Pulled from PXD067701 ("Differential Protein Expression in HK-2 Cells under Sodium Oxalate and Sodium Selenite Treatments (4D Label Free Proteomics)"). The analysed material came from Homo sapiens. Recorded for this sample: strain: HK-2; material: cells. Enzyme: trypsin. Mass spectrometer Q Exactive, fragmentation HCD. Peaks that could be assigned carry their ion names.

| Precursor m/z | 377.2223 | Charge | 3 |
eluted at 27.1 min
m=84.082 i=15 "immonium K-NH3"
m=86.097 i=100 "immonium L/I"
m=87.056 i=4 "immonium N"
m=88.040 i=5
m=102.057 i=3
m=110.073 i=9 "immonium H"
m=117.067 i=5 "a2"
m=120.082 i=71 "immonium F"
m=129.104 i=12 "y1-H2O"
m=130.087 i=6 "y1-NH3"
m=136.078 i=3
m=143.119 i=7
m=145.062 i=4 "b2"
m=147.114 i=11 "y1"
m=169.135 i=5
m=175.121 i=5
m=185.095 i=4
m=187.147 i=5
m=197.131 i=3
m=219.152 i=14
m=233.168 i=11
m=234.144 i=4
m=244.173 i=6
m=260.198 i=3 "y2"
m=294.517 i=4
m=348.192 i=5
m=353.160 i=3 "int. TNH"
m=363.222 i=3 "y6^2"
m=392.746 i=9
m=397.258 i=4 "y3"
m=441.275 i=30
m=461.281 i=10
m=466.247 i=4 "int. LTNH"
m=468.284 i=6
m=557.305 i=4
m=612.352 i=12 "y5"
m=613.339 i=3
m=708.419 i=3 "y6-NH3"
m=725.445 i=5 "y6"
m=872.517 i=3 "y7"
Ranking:
- SGIFLTNHIK - 95%
Mass error: +14.1 ppm; Matched intensity: 65%; Backbone bonds with an ion: 7 of 9; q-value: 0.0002; Organism: Homo sapiens; Neutral mass: 1128.645 Da; Residues whose order the peaks leave open: S1-G2, T6-N7